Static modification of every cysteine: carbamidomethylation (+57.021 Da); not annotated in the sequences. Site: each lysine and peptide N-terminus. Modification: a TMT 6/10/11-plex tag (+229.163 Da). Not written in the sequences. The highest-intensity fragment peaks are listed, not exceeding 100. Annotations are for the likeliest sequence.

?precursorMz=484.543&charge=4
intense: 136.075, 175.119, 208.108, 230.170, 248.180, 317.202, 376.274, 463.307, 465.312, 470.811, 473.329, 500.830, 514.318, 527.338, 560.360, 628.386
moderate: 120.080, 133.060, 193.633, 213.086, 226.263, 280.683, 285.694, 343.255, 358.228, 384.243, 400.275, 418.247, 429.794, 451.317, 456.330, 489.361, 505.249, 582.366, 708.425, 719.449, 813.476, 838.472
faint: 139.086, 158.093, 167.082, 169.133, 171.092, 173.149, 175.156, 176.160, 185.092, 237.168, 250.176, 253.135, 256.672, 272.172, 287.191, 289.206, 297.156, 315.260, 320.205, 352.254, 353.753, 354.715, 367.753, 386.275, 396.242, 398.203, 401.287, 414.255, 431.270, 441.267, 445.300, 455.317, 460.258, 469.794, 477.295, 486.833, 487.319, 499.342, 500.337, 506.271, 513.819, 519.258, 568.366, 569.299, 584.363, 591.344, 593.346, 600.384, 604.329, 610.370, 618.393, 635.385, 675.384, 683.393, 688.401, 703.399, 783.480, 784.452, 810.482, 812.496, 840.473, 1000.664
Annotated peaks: 136.075: Imm-Y | 230.170: tag ion | 272.172: y3-NH3++ | 280.683: y3++ | 376.274: y1+ | 386.275: b3++ | 429.794: b4++ | 445.300: y2-H2O+ | 463.307: y2+ | 465.312: b5++ | 500.830: b6++ | 560.360: y3+ | 582.366: b7++ | 675.384: y4+ | 688.401: b9++
Assignment: KLASAAYPDPSK
Probability correct: 99%
Next best: nothing close
Mods: only the fixed ones
Formula: C80[13C]12H150N17[15N]3O24
Bond coverage: 9 of 11
Organism: Homo sapiens
Observed mass: 1934.143 Da
Residues the ladder does not order: K1-A3

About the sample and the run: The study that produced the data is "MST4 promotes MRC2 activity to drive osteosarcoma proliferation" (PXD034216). Organism(s): Homo sapiens. Experimental condition: strain: SaOS-2; material: osteosarcoma cells; tmt mix: MST4 overexpression and empty vector control, three replicates each. The proteins underwent trypsin digestion. Note that the data were acquired on Orbitrap Fusion with HCD fragmentation.